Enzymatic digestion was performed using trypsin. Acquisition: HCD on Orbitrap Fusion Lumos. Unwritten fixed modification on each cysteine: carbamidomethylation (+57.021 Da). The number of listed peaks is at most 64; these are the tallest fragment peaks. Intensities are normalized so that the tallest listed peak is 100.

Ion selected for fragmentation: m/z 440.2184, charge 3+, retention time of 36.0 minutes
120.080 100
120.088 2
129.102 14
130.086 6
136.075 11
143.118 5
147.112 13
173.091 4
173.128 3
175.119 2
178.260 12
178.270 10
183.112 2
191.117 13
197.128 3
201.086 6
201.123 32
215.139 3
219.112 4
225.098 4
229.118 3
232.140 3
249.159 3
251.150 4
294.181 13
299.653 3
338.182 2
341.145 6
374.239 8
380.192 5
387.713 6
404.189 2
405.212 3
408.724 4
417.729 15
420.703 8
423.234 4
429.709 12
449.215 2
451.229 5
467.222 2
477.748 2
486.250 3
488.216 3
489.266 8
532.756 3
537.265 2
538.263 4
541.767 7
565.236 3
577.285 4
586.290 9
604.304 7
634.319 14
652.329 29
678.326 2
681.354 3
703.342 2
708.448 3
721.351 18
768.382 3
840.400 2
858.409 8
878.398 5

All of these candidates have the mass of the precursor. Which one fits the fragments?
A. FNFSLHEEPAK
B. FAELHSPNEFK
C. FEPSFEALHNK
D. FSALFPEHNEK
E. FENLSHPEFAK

Best fit: B
b and y ion matches: 2 for A, 11 for B, 2 for C, 2 for D and 3 for E.

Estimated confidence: 99%
Assigned peaks:
120.08	Imm-F
721.35	y6+
129.10	y1-H2O+
634.32	y5+
294.18	y2+
191.12	a2+
147.11	y1+
429.71	y7++
586.29	y10++
858.41	y7+
420.70	y7-H2O++
541.77	y9-H2O++
130.09	y1-NH3+
341.15	PNE internal
201.09	AE internal
380.19	ELH internal
451.23	AELH internal
225.10	HS internal
251.15	LH internal
577.29	y10-H2O++
173.09	AE-CO internal
219.11	b2+
486.25	y8++
299.65	b5++
405.21	y3-H2O+
488.22	PNEF internal
703.34	y6-H2O+
338.18	LHS internal
840.40	y7-H2O+
537.27	y4+
467.22	ELHS internal